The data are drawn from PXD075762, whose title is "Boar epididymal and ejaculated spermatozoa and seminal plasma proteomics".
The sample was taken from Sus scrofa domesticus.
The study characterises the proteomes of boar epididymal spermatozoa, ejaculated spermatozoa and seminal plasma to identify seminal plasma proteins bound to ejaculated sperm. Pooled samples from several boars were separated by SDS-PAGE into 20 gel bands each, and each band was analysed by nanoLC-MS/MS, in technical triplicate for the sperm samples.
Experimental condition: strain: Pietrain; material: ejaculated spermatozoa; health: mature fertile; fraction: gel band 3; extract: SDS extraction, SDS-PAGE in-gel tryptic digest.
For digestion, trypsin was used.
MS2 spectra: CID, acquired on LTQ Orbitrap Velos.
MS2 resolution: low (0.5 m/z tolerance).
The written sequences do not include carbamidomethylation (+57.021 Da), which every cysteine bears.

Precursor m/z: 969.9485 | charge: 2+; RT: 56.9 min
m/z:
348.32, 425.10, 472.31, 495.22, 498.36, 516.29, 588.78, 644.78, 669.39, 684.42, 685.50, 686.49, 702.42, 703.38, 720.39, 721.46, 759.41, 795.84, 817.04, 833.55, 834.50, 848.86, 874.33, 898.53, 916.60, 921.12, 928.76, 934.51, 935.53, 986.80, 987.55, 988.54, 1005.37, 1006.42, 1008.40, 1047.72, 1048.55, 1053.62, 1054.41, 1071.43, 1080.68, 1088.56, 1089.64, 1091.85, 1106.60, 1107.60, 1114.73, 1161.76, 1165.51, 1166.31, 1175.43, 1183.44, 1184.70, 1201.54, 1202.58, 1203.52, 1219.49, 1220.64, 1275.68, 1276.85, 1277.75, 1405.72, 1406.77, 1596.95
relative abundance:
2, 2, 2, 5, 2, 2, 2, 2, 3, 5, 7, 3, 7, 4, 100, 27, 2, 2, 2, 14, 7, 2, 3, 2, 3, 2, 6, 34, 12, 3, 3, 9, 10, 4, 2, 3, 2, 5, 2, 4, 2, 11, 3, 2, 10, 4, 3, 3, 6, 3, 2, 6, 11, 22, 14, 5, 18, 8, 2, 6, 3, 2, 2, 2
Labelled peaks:
- 348.32: y3
- 495.22: y4
- 720.39: y6
- 833.55: y7
- 934.51: y8
- 1047.72: y9
- 1161.76: y10
- 1276.85: y11
- 1005.37: b9
- 1106.60: b10
- 1219.49: b11
- 702.42: y6-18
- 916.60: y8-18
- 516.29: b5-18
- 874.33: b8-18
- 987.55: b9-18
- 988.54: b9-17
- 1088.56: b10-18
- 1201.54: b11-18
- 721.46: y6+i
- 834.50: y7+i
- 935.53: y8+i
- 1006.42: b9+i
- 1048.55: y9+i
- 1089.64: b10-18+i
- 1107.60: b10+i
- 1220.64: b11+i
- 1277.75: y11+i
Rank 1: STDTEEDNITLPQFSNK [confident, 99%]
Modified residues: none | Monoisotopic mass: 1937.8854 Da | Precursor error: -1.5 ppm | Matched intensity: 72% | Bond coverage: 8 of 16 | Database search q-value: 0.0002 | Protein match: Calcium-binding tyrosine phosphorylation-regulated protein (CABYR, A0A5G2R5J1) | Residues: 103-119 | Measured neutral mass: 1937.882 Da